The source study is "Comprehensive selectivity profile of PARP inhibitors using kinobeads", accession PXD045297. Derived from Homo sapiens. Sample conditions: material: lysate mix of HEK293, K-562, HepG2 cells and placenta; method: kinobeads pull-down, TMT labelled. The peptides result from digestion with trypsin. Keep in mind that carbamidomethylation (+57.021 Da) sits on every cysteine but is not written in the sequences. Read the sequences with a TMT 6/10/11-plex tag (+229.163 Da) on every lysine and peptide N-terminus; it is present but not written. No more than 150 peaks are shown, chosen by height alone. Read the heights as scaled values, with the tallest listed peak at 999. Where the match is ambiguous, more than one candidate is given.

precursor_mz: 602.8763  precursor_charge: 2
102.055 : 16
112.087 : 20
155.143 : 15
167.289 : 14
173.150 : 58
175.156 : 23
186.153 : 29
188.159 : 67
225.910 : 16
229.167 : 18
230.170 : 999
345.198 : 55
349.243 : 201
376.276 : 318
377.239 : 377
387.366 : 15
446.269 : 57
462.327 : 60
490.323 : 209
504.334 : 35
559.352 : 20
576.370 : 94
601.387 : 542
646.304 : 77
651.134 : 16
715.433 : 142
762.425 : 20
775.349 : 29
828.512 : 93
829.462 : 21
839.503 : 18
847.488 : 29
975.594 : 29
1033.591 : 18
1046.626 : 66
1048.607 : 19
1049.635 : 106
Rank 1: FLQPGGK (high)
Calculated mass: 1203.7381 Da
Error: -0.1 ppm
Explained intensity: 61%
Bond coverage: 4 of 6
From protein: Talin-1 (TLN1, Q9Y490)
Taxon: Homo sapiens
Neutral mass: 1203.738 Da
Residues the ladder does not order: Q3-P4
Explained peaks:
mz,ion
376.276,y1
828.512,y6
377.239,b1
490.323,b2
715.433,b4
349.243,a1
462.327,a2
230.170,tag ion